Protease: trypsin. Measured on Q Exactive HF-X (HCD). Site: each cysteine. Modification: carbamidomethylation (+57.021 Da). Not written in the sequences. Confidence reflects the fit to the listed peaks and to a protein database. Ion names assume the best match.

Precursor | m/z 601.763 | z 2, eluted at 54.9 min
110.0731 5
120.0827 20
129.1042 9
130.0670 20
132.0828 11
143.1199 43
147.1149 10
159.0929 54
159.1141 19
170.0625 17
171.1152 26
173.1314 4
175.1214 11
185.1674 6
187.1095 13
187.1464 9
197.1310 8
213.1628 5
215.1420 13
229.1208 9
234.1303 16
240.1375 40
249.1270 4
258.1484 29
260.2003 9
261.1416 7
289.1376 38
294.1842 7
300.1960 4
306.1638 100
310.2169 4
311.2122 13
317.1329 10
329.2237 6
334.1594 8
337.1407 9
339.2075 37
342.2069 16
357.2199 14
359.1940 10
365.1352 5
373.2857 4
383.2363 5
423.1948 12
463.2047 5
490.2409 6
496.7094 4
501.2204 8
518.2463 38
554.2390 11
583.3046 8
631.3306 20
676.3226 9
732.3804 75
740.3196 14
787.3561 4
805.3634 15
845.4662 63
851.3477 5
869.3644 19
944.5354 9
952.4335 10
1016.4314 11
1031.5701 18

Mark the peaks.
y1 +K (147.1149), y3 +M[Oxidation]E (423.1948), y4 +M (554.2390), y5 +W (740.3196), y6 +E (869.3644), y7 +F (1016.4314), b2 +WF (334.1594), b3 +E (463.2047), y1-H2O (129.1042), y2-H2O (258.1484), y4-CH4SO (490.2409), y5-CH4SO (676.3226), y6-CH4SO (805.3634), y6-H2O (851.3477), y7-CH4SO (952.4335), a2 (306.1638), immonium F (120.0827), immonium W (159.0929)

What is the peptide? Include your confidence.
1. WFEWMM[Oxidation]EK (highly likely)
Another precursor seems to contribute: GISVITLPDMR/2 at m/z 601.34, with b2 (171.1152), y1 (175.1214), b4 (357.2199), y4 (518.2463), y5 (631.3306), y6 (732.3804), y7 (845.4662), y8 (944.5354), y9 (1031.5701)